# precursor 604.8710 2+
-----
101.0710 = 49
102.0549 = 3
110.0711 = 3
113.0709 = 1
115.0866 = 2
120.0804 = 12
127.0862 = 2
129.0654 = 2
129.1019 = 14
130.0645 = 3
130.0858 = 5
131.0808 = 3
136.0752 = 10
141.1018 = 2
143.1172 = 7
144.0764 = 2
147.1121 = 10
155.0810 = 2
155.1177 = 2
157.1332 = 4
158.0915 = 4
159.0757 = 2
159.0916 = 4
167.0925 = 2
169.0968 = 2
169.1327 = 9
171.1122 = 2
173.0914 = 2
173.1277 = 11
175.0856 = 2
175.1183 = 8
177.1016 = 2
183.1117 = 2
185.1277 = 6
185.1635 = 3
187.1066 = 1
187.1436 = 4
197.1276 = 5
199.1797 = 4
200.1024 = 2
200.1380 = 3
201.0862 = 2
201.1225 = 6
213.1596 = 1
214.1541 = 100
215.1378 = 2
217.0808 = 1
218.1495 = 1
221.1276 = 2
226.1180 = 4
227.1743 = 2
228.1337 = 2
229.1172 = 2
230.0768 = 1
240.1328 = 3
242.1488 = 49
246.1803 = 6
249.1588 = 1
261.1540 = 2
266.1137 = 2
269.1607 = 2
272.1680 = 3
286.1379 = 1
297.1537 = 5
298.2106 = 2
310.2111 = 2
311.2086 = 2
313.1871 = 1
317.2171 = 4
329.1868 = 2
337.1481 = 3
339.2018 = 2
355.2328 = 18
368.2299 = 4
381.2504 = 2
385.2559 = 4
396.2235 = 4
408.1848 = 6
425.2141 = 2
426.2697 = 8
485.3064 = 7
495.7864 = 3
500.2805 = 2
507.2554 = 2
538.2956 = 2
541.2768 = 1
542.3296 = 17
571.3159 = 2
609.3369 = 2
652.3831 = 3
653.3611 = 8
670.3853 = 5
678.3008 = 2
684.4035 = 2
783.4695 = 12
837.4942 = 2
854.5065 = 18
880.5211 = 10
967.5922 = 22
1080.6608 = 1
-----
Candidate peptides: {"(+57.02)-ALLALQGPAAVK": "85%", "something else": "15%"}
Theoretical neutral mass: 1207.7289 Da
Error: -1.2 ppm
Backbone bonds with an ion: 10 of 11
Measured neutral mass: 1207.727 Da
Order not shown by the fragments: P8-A9
Marked peaks: a_1+ 101.0710, int GP-CO 127.0862, b_1+ 129.0654, y_1-H2O+ 129.1019, y_1-NH3+ 130.0858, int PA-CO 141.1018, int AV-CO 143.1172, y_1+ 147.1121, int GP 155.0810, int LA-CO 157.1332, int PA 169.0968, int AV 171.1122, int LA 185.1277, int LL-CO 199.1797, a_2+ 214.1541, int GPA 226.1180, int LL 227.1743, int PAA 240.1328, b_2+ 242.1488, y_2+ 246.1803, int GPAA 297.1537, int LLA 298.2106, int ALQ 313.1871, y_3+ 317.2171, int PAAV 339.2018, b_3+ 355.2328, int LQGP 396.2235, b_4+ 426.2697, y_5+ 485.3064, y_6+ 542.3296, y_7-NH3+ 653.3611, y_7+ 670.3853, y_8+ 783.4695, y_9+ 854.5065, y_10+ 967.5922

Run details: Digest: trypsin. Data were collected with HCD fragmentation on Q Exactive HF.